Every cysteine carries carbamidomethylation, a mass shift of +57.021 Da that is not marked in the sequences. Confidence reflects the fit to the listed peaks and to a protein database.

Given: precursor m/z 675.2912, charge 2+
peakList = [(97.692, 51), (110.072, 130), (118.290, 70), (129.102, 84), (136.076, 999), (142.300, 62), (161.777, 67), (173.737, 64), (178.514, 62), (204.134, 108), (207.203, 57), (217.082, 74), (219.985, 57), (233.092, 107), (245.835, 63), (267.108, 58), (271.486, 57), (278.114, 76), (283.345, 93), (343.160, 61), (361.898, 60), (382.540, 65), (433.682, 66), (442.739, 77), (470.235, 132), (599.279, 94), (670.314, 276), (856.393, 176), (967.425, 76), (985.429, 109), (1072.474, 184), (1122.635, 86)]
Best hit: GGYSEWAEHEGK
Confidence: 99%
Modified residues: none; Chemical formula: C59H80N16O21; Bonds covered: 7 of 11; Residues the ladder does not order: G1-Y3, H9-E10, G11-K12
Fragment annotation:
204.13,y2 +GK
470.24,y4 +HE
599.28,y5 +E
670.31,y6 +A
856.39,y7 +W
985.43,y8 +E
1072.47,y9 +S
278.11,b3 +GGY
129.10,y1-H2O
967.43,y8-H2O
217.08,internal SE
267.11,internal EH
110.07,immonium H
136.08,immonium Y

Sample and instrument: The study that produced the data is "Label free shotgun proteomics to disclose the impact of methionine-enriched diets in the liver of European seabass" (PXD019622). Derived from Dicentrarchus labrax. Sample conditions: material: liver; time: 85 days of feeding. Cleaved with trypsin. Instrument used: Q Exactive.